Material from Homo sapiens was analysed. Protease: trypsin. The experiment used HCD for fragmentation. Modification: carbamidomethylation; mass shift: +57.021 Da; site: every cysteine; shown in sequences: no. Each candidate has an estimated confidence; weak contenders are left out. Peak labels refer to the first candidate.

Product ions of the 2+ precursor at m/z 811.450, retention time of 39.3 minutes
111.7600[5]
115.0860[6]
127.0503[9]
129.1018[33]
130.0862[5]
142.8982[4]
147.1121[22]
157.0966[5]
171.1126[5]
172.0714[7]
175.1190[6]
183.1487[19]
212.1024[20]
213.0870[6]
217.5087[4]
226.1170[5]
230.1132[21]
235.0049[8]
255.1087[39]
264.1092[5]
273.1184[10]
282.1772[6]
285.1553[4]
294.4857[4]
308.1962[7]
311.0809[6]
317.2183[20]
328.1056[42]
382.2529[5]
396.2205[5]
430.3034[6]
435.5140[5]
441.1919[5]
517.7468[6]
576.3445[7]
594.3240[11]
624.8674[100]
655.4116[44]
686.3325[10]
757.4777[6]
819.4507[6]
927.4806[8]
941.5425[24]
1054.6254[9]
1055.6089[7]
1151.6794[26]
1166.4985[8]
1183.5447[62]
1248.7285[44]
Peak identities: 129.1018 y1-H2O, 130.0862 y1-NH3, 147.1121 y1, 171.1126 internal LG, 212.1024 internal QT-H2O, 226.1170 internal PQ, 230.1132 internal QT, 255.1087 b2-H2O, 273.1184 b2, 308.1962 internal PPL, 317.2183 y3, 430.3034 y4, 576.3445 y11++, 594.3240 internal PPLGQT, 624.8674 y12++, 655.4116 y6, 941.5425 y9, 1054.6254 y10, 1151.6794 y11, 1248.7285 y12
Likeliest peptide: [Carbamyl]-TQTPPLGQTPQLGLK (0.99)
Molecular formula: C71H120N20O23
Protein: Eukaryotic translation initiation factor 4 gamma 2 (EIF4G2, P78344)
Taxon: Homo sapiens
Neutral mass: 1620.885 Da